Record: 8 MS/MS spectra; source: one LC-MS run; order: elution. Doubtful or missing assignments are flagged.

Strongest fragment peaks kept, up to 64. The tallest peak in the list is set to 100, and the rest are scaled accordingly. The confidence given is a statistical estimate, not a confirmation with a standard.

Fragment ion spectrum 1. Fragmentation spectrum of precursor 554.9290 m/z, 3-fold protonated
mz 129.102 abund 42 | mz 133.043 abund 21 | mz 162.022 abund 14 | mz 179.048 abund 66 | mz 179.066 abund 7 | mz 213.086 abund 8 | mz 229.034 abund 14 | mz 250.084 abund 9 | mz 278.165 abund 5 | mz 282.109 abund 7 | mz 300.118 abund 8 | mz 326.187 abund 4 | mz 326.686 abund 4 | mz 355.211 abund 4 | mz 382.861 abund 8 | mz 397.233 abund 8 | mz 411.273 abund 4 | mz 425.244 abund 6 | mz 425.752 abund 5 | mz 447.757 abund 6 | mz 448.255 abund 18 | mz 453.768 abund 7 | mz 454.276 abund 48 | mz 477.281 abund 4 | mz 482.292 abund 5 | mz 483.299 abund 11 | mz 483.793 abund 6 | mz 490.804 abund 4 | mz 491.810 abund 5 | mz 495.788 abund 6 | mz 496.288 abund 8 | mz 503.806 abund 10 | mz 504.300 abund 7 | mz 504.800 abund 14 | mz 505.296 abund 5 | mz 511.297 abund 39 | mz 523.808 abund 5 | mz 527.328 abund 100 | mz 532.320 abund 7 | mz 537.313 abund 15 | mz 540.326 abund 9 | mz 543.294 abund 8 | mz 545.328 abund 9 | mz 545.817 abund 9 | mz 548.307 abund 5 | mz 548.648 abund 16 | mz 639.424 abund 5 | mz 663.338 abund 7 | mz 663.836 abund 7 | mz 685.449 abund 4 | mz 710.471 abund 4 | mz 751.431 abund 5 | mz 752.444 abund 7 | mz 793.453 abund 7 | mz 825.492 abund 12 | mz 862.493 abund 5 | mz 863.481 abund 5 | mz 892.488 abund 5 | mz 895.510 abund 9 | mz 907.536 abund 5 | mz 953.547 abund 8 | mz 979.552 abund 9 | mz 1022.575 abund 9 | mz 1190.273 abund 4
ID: KLARAVADQC(cam)PDSAC(cam) with an M+1 precursor, secure
Labelled peaks:
imm C(cam) 133.043
y1 179.048
y2 250.084
b9^2 477.281
b6 639.424
b12^2 663.338
b12^2+i 663.836
b7 710.471
b8 825.492
b9 953.547

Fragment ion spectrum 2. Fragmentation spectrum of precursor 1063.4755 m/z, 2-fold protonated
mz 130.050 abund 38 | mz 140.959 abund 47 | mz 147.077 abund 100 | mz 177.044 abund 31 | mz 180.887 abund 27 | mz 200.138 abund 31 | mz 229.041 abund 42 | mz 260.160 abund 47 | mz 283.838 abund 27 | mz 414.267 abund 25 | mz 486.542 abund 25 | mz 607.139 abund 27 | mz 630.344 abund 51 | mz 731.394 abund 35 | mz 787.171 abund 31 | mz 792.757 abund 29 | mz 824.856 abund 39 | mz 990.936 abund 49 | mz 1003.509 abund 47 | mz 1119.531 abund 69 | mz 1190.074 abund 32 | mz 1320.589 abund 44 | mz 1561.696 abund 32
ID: KALTSETNGTDSN(deam)GSNSSNIQ, uncertain / KALTSETN(deam)GTDSNGSNSSNIQ, outside chance
Labelled peaks (best match):
y1-NH3 130.050
y1 147.077
b2 200.138
y2 260.160
b4 414.267
b6 630.344
b7 731.394
b17-NH3^2 824.856
b10 1003.509
b13 1320.589

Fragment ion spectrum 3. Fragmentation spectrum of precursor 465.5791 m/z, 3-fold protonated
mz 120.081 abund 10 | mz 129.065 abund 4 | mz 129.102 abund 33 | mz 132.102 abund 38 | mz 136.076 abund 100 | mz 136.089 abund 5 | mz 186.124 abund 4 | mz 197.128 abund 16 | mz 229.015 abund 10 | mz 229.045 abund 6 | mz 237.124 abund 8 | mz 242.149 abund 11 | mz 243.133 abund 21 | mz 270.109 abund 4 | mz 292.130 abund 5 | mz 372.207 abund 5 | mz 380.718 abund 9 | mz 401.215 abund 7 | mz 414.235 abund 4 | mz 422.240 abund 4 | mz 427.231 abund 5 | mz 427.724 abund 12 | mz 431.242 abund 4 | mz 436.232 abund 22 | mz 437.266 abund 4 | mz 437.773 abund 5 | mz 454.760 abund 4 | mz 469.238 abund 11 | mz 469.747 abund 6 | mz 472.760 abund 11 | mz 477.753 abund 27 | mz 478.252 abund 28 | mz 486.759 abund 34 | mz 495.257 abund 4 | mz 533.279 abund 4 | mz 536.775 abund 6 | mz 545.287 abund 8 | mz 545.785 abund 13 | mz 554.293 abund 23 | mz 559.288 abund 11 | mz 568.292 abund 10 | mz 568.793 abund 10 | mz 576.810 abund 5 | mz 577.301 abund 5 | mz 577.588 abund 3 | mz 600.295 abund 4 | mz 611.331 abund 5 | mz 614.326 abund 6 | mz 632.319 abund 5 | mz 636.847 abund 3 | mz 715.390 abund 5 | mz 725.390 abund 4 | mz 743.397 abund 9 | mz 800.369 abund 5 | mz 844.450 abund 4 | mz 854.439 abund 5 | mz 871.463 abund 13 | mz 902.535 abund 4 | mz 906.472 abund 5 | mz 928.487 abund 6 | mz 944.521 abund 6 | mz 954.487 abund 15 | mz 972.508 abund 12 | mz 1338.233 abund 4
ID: KERISEQTYQL, secure
Labelled peaks:
y1 132.102
imm Y 136.076
y2-H2O 242.149
y2-NH3 243.133
internal YQ 292.130
b6^2 372.207
b7-H2O^2 427.231
b7-NH3^2 427.724
b7^2 436.232
b8-H2O^2 477.753
b8-H2O^2+i 478.252
b8^2 486.759
b9-H2O^2 559.288
b9^2 568.292
b9^2+i 568.793
b10^2 632.319
b6-H2O 725.390
b6 743.397
b7-NH3 854.439
b7 871.463
a8 944.521
b8 972.508

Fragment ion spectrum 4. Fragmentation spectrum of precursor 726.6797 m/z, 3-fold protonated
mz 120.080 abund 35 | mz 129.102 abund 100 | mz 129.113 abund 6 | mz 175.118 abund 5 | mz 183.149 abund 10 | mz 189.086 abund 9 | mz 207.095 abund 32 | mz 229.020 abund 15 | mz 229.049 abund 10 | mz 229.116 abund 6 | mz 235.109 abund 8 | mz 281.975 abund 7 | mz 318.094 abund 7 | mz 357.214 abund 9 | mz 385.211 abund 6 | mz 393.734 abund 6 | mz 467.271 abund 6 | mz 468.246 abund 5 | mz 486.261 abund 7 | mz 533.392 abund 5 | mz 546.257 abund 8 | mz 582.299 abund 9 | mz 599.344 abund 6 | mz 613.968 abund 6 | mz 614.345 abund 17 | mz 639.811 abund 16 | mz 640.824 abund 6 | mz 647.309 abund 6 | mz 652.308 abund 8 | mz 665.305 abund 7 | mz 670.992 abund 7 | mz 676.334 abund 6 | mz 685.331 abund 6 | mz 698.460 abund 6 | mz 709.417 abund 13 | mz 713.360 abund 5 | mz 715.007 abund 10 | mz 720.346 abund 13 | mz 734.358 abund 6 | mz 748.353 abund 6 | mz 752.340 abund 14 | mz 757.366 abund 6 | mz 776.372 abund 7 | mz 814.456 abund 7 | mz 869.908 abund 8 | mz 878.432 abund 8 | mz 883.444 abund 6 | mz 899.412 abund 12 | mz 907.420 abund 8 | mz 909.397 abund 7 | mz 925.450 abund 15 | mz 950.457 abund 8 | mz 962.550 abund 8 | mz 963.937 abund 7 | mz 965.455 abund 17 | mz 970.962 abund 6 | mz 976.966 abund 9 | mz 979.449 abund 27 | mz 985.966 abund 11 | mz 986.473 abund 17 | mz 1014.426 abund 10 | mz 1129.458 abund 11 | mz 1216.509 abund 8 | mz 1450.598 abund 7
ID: KVEEKISFSDDFSKN(deam)GSATS with an M+1 precursor, probable
Labelled peaks:
imm F 120.080
y2-H2O 189.086
y2 207.095
internal VE 229.116
internal SF 235.109
internal SDD 318.094
b3 357.214
b4-H2O 468.246
b4 486.261
b10^2 582.299
b5 614.345
b11^2 639.811
y7-H2O 647.309
y7 665.305
b6-H2O 709.417
b12^2 713.360
precursor-H2O^3 720.346
b13-NH3^2 748.353
y8 752.340
b7 814.456
b15-NH3^2 869.908
b15^2 878.432
y9 899.412
b17^2 950.457
b18-H2O^2 976.966
b18^2 985.966
b18^2+i 986.473
y10 1014.426
y11 1129.458
y12 1216.509
y14 1450.598

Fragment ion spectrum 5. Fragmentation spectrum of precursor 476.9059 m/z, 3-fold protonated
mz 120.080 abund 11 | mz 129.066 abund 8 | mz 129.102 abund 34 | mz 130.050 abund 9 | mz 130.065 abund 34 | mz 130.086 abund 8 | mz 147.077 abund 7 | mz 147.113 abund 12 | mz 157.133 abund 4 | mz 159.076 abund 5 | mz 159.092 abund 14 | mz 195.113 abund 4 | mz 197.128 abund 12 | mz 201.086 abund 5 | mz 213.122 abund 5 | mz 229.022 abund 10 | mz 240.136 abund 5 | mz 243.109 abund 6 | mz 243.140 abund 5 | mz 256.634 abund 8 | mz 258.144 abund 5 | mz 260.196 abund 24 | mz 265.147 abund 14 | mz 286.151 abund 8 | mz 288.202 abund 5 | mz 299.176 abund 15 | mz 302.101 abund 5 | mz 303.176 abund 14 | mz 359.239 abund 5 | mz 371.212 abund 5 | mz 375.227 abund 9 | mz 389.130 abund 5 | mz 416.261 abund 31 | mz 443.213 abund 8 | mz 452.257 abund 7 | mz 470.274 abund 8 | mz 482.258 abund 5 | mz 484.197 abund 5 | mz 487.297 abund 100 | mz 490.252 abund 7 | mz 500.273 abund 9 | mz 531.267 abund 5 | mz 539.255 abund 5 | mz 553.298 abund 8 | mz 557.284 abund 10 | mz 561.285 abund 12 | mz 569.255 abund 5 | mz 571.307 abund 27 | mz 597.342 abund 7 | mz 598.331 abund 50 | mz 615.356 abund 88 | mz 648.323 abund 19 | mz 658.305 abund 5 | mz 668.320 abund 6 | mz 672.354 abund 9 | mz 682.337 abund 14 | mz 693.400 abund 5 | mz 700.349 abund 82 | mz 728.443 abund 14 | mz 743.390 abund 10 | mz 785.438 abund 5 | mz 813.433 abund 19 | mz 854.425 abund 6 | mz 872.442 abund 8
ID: KNQWQ(-nh3)LSADDLK, uncertain
Labelled peaks:
y1-H2O 129.102
y1-NH3 130.086
y1 147.113
imm W 159.092
y2 260.196
y3 375.227
y4 490.252
b4 557.284
y5 561.285
y6 648.323
b5 668.320
y7-H2O 743.390
y8-H2O 854.425
y8 872.442

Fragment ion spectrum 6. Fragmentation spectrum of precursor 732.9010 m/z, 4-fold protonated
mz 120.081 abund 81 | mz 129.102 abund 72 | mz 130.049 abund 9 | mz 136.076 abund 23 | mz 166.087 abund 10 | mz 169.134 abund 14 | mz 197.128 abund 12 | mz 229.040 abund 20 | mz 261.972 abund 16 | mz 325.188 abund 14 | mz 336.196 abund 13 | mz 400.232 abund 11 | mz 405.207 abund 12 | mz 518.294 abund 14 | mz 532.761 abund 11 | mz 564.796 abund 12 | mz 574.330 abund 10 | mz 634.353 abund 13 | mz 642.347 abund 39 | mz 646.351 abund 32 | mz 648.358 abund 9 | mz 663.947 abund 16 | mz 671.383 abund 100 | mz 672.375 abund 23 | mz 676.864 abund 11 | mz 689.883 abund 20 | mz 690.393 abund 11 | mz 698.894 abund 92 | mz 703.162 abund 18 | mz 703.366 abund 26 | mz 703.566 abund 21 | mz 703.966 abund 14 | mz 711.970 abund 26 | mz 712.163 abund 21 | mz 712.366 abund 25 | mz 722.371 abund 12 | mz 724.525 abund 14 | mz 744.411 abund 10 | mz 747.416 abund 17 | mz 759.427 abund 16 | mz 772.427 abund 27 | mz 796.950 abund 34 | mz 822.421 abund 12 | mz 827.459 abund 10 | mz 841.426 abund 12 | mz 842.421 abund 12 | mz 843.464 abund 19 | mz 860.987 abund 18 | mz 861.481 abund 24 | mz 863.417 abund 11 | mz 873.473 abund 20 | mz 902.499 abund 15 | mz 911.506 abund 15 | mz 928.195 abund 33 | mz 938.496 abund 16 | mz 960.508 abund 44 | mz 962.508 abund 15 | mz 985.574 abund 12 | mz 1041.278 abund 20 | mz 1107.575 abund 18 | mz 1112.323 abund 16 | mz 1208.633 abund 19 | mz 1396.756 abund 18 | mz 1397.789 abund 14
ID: KLLEGEENRITIPVQTFSNLQIRET, secure
Labelled peaks:
imm F 120.081
b3-H2O^2 169.134
internal PV 197.128
internal PVQ 325.188
y3 405.207
y4 518.294
b15^3 574.330
b11^2 642.347
y5 646.351
b12-H2O^2 689.883
b12^2 698.894
b13^2 747.416
y6 759.427
b14^2 796.950
b15^2 860.987
y7 873.473
b16-H2O^2 902.499
b16^2 911.506
y8 960.508
y9 1107.575
y10 1208.633
b12 1396.756

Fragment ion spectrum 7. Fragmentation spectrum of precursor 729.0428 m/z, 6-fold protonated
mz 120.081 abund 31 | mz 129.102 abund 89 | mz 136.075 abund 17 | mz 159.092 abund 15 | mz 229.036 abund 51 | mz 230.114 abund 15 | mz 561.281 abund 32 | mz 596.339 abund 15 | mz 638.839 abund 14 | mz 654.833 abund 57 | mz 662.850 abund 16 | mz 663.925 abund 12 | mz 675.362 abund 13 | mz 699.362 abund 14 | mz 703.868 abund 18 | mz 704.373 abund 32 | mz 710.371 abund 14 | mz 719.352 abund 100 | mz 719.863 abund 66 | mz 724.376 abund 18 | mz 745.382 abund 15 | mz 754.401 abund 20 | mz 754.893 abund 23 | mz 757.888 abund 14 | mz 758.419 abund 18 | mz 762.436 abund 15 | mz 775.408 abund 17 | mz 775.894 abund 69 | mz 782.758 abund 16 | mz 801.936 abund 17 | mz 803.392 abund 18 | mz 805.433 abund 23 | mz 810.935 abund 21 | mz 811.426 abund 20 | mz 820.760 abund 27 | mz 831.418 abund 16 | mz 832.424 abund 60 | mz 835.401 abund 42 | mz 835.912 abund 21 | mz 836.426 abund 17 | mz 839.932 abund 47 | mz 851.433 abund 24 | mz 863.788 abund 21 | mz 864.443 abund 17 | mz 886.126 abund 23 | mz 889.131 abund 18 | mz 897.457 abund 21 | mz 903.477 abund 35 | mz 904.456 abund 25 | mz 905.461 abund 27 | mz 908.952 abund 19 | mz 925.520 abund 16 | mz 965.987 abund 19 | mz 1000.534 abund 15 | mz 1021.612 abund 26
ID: KC(cam)IIKHPNGTQETILLNHTFNETQIEWFRAGSALNRM with an M+1 precursor, favoured
Labelled peaks:
imm F 120.081
imm W 159.092
y11^2 654.833
b12^2 703.868
b12^2+i 704.373
y12^2 719.352
b13-H2O^2 745.382
b13^2 754.401
b6-H2O 762.436
y13^2 775.894
b20^3 782.758
b14-H2O^2 801.936
y20^3 803.392
b14^2 810.935
b21^3 820.760
y14-NH3^2 831.418
y14^2 839.932
b22^3 863.788
b23^3 897.457

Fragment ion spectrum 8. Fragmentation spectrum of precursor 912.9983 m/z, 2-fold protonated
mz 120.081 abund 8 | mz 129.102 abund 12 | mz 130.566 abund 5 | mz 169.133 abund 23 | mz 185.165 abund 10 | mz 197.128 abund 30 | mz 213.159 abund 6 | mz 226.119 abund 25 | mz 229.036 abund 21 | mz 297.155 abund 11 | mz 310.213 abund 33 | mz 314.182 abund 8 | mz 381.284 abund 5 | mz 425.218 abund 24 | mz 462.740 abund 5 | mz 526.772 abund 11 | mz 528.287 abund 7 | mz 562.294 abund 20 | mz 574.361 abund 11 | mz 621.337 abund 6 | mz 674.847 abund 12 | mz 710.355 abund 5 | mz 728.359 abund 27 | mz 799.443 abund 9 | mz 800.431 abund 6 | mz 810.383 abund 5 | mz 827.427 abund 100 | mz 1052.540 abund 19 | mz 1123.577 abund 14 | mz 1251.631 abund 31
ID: PPSVFAEVPQAQPVLVF, probable
Labelled peaks:
imm F 120.081
internal VP-CO 169.133
internal VL-CO 185.165
internal VP 197.128
internal VL 213.159
internal PQ 226.119
internal PQA 297.155
internal PVL 310.213
b5 528.287
y5 574.361
internal PQAQPV 621.337
b7-H2O 710.355
b7 728.359
b8 827.427
b10 1052.540
b11 1123.577
b12 1251.631

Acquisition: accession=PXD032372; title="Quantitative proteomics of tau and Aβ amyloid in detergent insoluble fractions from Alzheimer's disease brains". The sample originates from Homo sapiens. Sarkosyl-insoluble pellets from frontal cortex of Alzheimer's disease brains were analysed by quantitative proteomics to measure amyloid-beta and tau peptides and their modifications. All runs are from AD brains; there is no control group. Conditions of this sample: material: frontal cortex; clinical group: Alzheimer's disease. Proteolytic enzyme: Lys-N. The spectra come from Orbitrap Eclipse, and fragmentation was by HCD.